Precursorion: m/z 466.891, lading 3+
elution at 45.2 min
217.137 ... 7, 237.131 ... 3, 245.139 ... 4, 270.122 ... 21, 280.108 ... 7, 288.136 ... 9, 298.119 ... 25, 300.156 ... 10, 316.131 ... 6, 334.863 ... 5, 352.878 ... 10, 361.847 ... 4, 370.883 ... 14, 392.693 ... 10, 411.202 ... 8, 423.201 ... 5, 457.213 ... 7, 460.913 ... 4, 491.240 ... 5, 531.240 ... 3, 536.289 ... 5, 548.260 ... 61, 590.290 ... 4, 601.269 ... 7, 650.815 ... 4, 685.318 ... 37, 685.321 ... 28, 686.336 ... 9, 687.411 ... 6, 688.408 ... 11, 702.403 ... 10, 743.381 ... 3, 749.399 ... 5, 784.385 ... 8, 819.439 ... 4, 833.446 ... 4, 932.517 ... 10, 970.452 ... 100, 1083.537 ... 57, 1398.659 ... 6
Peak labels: y4 = 491.240, y5 = 548.260, y6 = 685.321, y7 = 784.385, y7++ = 392.693, y8++ = 457.213, y9 = 970.452, y10 = 1083.537, y10+++ = 361.847, b2 = 316.131, y5-NH3 = 531.240, b2-H2O = 298.119, b3-H2O = 411.202, a2 = 288.136, p = 1398.659, LGE internal = 300.156, GEVH internal = 423.201
Candidate: EWLGEVHGMANR
Confidence in the match: 0.99
Modified residues: none | Elemental formula: C60H91N19O18S | Calculated mass: 1397.6510 Da | Intensity explained: 64% | Cleavages seen: 7 of 11 | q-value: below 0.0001 | Observed mass: 1397.651 Da | Stretches of unproven order: E1-W2, M9-R12

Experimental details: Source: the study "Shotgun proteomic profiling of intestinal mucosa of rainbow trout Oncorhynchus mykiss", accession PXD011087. Species sampled: Oncorhynchus mykiss. Experimental condition: material: posterior intestinal mucosa; treatment: Yersinia ruckeri biotype 2 (A7959-11) bath exposure; time: 3 days post exposure; extract: FASP tryptic digest. Enzyme used for proteolysis: trypsin. The instrument was TripleTOF 5600.